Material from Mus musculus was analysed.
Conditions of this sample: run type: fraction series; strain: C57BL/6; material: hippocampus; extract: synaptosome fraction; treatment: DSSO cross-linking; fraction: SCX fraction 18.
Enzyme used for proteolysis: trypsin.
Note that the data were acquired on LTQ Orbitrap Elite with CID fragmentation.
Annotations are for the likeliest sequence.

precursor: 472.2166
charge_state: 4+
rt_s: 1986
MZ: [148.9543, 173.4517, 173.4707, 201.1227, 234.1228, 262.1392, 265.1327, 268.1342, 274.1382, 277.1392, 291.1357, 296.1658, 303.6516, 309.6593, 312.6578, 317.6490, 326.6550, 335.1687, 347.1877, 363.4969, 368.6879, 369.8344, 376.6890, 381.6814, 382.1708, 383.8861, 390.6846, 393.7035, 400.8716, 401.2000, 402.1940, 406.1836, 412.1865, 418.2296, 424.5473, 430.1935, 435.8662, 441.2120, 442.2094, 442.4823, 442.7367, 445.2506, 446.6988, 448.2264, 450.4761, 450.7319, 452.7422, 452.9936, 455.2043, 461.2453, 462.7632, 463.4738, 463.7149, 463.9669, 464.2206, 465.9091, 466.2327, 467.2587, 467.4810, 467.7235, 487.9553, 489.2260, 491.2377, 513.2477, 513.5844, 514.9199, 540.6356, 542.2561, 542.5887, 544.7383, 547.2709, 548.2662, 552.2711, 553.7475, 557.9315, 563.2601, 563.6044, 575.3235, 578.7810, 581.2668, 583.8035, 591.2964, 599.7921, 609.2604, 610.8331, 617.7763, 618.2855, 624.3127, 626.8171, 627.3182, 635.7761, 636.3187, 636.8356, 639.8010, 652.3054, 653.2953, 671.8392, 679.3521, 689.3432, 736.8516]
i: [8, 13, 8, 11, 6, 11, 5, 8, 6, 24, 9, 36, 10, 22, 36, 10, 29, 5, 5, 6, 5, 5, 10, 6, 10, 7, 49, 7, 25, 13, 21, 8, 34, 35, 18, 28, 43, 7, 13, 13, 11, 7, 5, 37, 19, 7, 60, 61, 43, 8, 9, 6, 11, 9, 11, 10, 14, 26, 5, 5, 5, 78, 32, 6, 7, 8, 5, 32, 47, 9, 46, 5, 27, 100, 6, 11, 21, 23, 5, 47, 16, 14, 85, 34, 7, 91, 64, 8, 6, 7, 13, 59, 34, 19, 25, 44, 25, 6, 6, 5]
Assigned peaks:
ion	m/z
y2	262.1392
b6 2+	291.1357
b7-H2O 2+	317.6490
b7 2+	326.6550
b8-H2O 2+	381.6814
b8-NH3 2+	382.1708
b8 2+	390.6846
y10 3+	412.1865
y11 3+	435.8662
b9 2+	455.2043
y8 2+	489.2260
y9-H2O 2+	544.7383
y9 2+	553.7475
b6-H2O	563.2601
b6	581.2668
y10-NH3 2+	609.2604
y10 2+	617.7763
a7	624.3127
b7	652.3054
y11 2+	653.2953
Proposed sequence: AAHDSVAQEGQC[Carbamidomethyl]RVDDK
Conf.: 70%
Also possible: another sequence or form (30%)